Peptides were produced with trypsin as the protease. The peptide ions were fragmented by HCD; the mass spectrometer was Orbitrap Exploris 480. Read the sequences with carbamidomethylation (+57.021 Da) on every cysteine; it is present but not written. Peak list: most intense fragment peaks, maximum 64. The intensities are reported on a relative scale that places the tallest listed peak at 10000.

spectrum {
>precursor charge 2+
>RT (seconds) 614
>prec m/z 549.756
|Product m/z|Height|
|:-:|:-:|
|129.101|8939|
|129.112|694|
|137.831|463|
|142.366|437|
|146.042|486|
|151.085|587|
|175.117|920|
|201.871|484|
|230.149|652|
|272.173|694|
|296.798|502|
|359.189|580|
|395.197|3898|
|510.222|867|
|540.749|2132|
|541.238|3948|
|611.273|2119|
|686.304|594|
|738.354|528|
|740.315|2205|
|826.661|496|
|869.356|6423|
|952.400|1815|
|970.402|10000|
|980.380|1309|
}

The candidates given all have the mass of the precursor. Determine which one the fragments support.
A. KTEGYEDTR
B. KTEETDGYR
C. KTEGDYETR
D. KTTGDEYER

B (KTEETDGYR). b and y ions matched: 6 for A, 9 for B, 6 for C and 4 for D.

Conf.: 99%
Ion assignments: imm R = 129.112 | y(1)+ = 175.117 | b(2)+ = 230.149 | b(3)+ = 359.189 | y(3)+ = 395.197 | y(4)+ = 510.222 | precursor-H2O++ = 540.749 | precursor-NH3++ = 541.238 | y(5)+ = 611.273 | y(6)+ = 740.315 | y(7)+ = 869.356 | y(8)-H2O+ = 952.400 | y(8)+ = 970.402